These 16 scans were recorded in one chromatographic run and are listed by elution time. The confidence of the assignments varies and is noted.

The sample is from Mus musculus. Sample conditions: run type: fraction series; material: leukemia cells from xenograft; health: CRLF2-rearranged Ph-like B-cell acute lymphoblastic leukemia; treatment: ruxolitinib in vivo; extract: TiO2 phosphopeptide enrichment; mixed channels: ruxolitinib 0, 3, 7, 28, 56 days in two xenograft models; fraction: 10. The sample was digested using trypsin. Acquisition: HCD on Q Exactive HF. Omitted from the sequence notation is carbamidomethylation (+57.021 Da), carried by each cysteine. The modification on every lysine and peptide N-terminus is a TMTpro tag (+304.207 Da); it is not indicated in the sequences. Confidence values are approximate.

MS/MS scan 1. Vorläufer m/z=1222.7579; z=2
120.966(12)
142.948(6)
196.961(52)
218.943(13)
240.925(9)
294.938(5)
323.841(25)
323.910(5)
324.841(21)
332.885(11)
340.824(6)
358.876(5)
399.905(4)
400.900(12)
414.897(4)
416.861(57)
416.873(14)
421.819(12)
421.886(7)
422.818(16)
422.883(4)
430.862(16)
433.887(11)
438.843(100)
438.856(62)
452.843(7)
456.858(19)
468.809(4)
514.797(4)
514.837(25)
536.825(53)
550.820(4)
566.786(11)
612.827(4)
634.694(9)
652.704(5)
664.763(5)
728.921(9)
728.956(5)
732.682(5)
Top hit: no peptide assigned

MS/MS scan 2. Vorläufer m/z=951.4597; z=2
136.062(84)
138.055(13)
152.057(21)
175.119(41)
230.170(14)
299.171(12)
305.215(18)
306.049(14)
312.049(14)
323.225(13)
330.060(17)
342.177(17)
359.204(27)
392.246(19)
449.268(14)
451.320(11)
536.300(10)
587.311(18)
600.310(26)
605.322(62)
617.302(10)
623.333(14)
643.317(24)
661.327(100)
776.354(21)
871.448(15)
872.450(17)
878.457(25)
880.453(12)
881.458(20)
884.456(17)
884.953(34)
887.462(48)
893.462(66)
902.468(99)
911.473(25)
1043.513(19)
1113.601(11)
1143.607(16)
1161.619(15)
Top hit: SGSS[Phospho]PGLRDGSGTPSR 95%
Explained intensity: 46%
Cleavages seen: 8 of 15
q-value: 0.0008
Protein match: Serine/arginine repetitive matrix protein 2 (Srrm2, Q8BTI8)
Organism: Mus musculus
Matched peaks: 661.327 y7, 902.468 parent-H3PO4++, 605.322 b4-H3PO4, 175.119 y1, 359.204 y3, 600.310 y12++, 643.317 y7-H2O, 776.354 y8, 392.246 b1, 305.215 intact tag, 342.177 y3-NH3, 1143.607 b9-H3PO4, 449.268 b2, 536.300 b3

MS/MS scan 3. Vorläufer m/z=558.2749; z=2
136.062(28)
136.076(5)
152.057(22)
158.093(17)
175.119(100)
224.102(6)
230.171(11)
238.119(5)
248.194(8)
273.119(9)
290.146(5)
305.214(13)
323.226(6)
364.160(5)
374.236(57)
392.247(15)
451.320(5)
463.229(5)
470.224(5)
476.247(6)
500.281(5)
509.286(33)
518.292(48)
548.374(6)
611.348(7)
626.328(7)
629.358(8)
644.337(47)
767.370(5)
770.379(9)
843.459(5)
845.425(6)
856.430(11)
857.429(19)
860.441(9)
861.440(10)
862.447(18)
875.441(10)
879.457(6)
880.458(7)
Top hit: S[Phospho]PASVDR 95%
Explained intensity: 42%
Cleavages seen: 4 of 6
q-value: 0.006
Protein match: Serine/arginine-rich splicing factor 5 (Srsf5, O35326)
Organism: Mus musculus
Matched peaks: 175.119 y1, 644.337 y6, 509.286 parent-H3PO4++, 158.093 y1-NH3, 305.214 intact tag, 273.119 y2-NH3, 629.358 b4-H3PO4, 626.328 y6-H2O, 476.247 y4, 290.146 y2, 470.224 int PASVD, 843.459 b6-H3PO4

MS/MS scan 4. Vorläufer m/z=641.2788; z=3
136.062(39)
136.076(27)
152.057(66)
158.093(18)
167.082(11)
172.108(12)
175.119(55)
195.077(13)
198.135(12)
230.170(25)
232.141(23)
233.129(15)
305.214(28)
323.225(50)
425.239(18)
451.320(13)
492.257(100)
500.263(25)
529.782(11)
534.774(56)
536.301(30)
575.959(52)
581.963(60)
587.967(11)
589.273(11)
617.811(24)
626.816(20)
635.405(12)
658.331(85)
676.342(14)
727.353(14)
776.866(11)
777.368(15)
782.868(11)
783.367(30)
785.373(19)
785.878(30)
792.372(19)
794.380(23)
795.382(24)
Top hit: SGSYSGRS[Phospho]PS[Phospho]PYGR 90%
Explained intensity: 40%
Cleavages seen: 5 of 13
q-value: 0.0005
Protein match: Cyclin-dependent kinase 12 (Cdk12, Q14AX6)
Organism: Mus musculus
Matched peaks: 492.257 y4, 658.331 y6-H3PO4, 534.774 b8-H3PO4++, 175.119 y1, 536.301 b3, 305.214 intact tag, 136.076 Imm-Y, 500.263 b7++, 232.141 y2, 158.093 y1-NH3

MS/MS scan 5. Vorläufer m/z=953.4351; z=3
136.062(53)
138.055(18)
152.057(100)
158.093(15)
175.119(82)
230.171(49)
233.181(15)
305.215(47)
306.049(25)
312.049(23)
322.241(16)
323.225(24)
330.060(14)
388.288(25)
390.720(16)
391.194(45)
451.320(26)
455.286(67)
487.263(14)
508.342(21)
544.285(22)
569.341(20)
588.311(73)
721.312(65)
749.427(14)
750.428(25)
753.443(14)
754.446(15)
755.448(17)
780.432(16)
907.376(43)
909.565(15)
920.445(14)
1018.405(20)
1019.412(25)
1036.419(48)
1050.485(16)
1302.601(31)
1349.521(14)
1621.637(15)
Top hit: unassigned

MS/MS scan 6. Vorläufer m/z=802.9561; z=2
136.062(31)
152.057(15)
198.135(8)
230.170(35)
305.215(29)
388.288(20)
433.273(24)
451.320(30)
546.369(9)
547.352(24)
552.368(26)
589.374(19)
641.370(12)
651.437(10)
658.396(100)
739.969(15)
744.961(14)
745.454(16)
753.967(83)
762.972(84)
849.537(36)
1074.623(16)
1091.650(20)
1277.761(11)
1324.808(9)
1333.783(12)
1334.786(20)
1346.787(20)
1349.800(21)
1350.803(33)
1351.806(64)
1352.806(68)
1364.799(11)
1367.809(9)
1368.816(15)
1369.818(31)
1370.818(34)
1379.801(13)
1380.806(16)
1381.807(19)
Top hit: QRS[Phospho]PTVTK 99%
Explained intensity: 33%
Cleavages seen: 6 of 7
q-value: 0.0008
Protein match: Serine/arginine repetitive matrix protein 1 (Srrm1, Q52KI8)
Organism: Mus musculus
Matched peaks: 658.396 b3-H3PO4, 753.967 parent-H3PO4++, 849.537 y5, 451.320 y1, 305.215 intact tag, 552.368 y2, 433.273 b1, 589.374 b2, 651.437 y3

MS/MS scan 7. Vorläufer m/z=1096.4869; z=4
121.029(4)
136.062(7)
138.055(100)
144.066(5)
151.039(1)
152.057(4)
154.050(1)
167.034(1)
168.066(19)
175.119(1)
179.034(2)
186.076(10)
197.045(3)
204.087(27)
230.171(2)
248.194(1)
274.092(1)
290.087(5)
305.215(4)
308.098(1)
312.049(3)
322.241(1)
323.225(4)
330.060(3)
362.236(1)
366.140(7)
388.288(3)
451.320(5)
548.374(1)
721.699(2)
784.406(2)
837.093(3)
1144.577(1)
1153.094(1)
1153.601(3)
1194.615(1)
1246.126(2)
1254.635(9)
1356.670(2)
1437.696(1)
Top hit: unidentified

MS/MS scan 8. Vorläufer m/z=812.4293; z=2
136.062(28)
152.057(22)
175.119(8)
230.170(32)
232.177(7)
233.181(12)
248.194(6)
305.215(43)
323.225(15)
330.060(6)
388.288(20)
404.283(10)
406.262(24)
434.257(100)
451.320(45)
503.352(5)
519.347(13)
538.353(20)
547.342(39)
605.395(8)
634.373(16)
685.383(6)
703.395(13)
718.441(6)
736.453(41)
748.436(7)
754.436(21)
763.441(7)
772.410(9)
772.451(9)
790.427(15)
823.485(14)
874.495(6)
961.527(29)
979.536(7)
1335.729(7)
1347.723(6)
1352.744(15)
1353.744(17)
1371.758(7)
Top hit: EISS[Phospho]SPTSK 80%; EISSS[Phospho]PTSK 15%
The doubt is over which residue is modified.
Protein match: Serine/arginine repetitive matrix protein 2 (Srrm2, Q8BTI8)
Organism: Mus musculus
Matched peaks for the first candidate: 434.257 b1, 451.320 y1, 305.215 intact tag, 736.453 y4, 547.342 b2, 406.262 a1, 538.353 y2, 634.373 b3, 790.427 b5-H3PO4, 823.485 y5, 703.395 b4-H3PO4, 519.347 a2, 763.441 parent-H3PO4++, 979.536 y7-H3PO4, 718.441 y4-H2O

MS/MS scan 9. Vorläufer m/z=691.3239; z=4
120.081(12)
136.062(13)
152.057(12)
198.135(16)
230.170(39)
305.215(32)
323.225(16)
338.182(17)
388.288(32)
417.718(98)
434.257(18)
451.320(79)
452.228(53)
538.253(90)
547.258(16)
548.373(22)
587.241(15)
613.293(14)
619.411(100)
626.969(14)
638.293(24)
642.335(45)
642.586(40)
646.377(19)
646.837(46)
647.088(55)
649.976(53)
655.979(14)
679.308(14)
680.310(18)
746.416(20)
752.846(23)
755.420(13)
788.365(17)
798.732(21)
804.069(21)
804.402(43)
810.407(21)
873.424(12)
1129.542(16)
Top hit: EREDS[Phospho]GDAETQAFRS[Phospho]PAK 99%
Explained intensity: 48%
Cleavages seen: 5 of 17
Protein match: Bromodomain-containing protein 7 (Brd7, O88665)
Organism: Mus musculus
Matched peaks: 619.411 y3, 417.718 b4++, 538.253 b7-H3PO4++, 451.320 y1, 452.228 b5-H3PO4++, 305.215 intact tag, 638.293 b9-H3PO4++, 752.846 b11-H3PO4++, 746.416 y11-H3PO4++, 646.377 y9-H3PO4++, 434.257 b1, 788.365 b12-H3PO4++, 587.241 b7++, 120.081 Imm-F

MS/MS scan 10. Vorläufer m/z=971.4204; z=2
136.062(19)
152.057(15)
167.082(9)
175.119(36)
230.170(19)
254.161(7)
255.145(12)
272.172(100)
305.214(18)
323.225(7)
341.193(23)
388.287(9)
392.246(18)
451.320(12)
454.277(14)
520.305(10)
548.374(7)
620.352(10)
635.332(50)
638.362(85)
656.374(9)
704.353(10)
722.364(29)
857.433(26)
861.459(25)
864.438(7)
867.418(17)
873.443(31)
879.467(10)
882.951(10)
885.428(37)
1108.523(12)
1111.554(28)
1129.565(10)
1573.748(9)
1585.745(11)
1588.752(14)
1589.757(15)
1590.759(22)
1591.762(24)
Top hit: SQDSYPGS[Phospho]PSLS[Phospho]PR 98%
Explained intensity: 60%
Cleavages seen: 7 of 13
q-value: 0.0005
Protein match: Ran-binding protein 10 (Ranbp10, Q6VN19)
Organism: Mus musculus
Matched peaks: 272.172 y2, 638.362 y6-H3PO4, 635.332 b3, 885.428 b5, 175.119 y1, 722.364 b4, 857.433 a5, 341.193 y3-H3PO4, 392.246 b1, 305.214 intact tag, 867.418 b5-H2O, 454.277 y4-H3PO4, 255.145 y2-NH3, 1108.523 b8-H3PO4, 520.305 b2, 704.353 b4-H2O, 254.161 y2-H2O

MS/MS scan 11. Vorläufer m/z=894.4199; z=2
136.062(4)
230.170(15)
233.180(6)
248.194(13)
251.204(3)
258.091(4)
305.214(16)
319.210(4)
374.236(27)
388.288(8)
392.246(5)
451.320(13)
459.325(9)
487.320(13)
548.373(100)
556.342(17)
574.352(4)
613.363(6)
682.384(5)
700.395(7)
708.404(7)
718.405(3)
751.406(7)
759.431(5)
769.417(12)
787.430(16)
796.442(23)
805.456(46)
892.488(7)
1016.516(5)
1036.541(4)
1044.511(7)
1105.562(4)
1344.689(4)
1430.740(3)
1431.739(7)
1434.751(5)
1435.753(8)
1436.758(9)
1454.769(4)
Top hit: S[Phospho]LSGSS[Phospho]PCPK 65%; S[Phospho]LSGS[Phospho]SPCPK 15%; S[Phospho]LS[Phospho]GSSPCPK 10%
The doubt is over which residue is modified.
Protein match: Serine/arginine repetitive matrix protein 2 (Srrm2, Q8BTI8)
Organism: Mus musculus
Matched peaks for the first candidate: 548.373 y2, 805.456 y4, 305.214 intact tag, 451.320 y1, 487.320 b2-H3PO4, 708.404 y3, 574.352 b3-H3PO4, 1105.562 y8-H3PO4, 258.091 int PC, 718.405 b5-H3PO4

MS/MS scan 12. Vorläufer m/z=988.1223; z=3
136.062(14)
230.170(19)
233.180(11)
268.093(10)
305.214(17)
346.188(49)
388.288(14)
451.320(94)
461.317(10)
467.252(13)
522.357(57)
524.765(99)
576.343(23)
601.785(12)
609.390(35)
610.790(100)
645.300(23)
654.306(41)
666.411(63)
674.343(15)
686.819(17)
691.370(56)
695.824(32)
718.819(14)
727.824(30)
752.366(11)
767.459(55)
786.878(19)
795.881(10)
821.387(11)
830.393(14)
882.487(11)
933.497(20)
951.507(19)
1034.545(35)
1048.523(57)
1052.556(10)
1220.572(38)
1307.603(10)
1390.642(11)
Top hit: RDDIEDGDSM[Oxidation]ISSATS[Phospho]DTGSAK 85%; RDDIEDGDSM[Oxidation]ISSAT[Phospho]SDTGSAK 5%
The doubt is over which residue is modified.
Explained intensity: 82%
Cleavages seen: 14 of 21
Protein match: Protein polybromo-1 (Pbrm1, Q8BSQ9)
Organism: Mus musculus
Matched peaks for the first candidate: 610.790 b8++, 524.765 b6++, 451.320 y1, 666.411 y4, 522.357 y2, 1048.523 b6, 691.370 b3, 767.459 y5, 346.188 b3++, 654.306 b9++, 1220.572 b8, 609.390 y3, 727.824 b10++, 576.343 b2, 645.300 b9-H2O++, 933.497 b5, 951.507 y7-H3PO4, 305.214 intact tag, 674.343 b3-NH3, 718.819 b10-H2O++, 467.252 b5++, 601.785 b8-H2O++, 882.487 y6, 1390.642 b10-CH4SO, 1307.603 b9, 461.317 b1, 1052.556 y8-H3PO4

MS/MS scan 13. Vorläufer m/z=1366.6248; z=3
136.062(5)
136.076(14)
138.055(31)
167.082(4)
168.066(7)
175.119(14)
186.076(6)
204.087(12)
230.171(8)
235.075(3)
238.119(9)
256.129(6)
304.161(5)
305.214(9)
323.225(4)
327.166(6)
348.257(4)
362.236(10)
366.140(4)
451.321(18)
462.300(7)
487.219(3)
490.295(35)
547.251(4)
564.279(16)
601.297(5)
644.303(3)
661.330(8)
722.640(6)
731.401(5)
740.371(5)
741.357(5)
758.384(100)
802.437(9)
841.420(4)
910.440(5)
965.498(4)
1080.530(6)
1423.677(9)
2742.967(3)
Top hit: GQPGSAYDGTGQPSAAYLSM[Oxidation]SQGAVANANST[Phospho]PPPYER 75%; GQPGSAYDGTGQPSAAYLSM[Oxidation]SQGAVANANS[Phospho]TPPPYER 5%
The doubt is over which residue is modified.
Matched peaks for the first candidate: 758.384 y6, 490.295 b2, 564.279 y4, 136.076 Imm-Y, 175.119 y1, 362.236 b1, 305.214 intact tag, 238.119 int PSA-H2O, 1423.677 b12, 802.437 b6, 661.330 y5, 462.300 a2, 256.129 int PSA, 327.166 int PSAA, 1080.530 b8, 304.161 y2, 741.357 y6-NH3, 731.401 b5, 740.371 y6-H2O, 965.498 b7, 841.420 y7-H3PO4, 547.251 y4-NH3, 487.219 int PPYE, 644.303 y5-NH3, 235.075 int SM[Oxidation]

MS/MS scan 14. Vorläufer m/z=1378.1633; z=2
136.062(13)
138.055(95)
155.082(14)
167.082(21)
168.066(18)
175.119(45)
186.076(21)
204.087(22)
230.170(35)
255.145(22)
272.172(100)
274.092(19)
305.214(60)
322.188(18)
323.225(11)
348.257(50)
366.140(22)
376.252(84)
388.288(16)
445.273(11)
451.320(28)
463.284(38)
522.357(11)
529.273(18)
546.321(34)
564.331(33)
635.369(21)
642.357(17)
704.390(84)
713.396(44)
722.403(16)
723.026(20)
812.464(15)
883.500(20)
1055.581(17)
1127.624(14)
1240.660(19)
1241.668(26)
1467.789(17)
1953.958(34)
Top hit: no peptide assigned

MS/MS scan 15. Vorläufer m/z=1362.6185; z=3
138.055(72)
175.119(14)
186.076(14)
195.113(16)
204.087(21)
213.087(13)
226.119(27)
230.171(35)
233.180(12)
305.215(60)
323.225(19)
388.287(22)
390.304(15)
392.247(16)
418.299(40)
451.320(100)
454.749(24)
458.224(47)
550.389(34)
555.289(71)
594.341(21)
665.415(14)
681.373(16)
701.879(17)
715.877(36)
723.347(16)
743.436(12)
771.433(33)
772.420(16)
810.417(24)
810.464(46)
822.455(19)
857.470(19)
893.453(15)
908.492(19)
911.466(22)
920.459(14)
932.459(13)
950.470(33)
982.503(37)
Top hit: none found

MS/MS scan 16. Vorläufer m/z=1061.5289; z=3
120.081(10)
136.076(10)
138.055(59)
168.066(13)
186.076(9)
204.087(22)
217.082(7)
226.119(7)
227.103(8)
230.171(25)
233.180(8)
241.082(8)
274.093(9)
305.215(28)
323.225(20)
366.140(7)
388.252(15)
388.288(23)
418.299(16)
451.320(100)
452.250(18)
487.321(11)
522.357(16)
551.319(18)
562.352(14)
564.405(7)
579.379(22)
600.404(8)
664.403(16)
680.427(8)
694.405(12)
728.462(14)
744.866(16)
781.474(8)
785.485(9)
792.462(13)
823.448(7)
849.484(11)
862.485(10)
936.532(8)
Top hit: LSELDDRADALQAGAS[Phospho]QFETSAAK 70%
Matched peaks: 451.320 y1, 305.215 intact tag, 522.357 y2, 418.299 b1, 487.321 b2-H2O, 862.485 b5, 120.081 Imm-F, 781.474 y5, 680.427 y4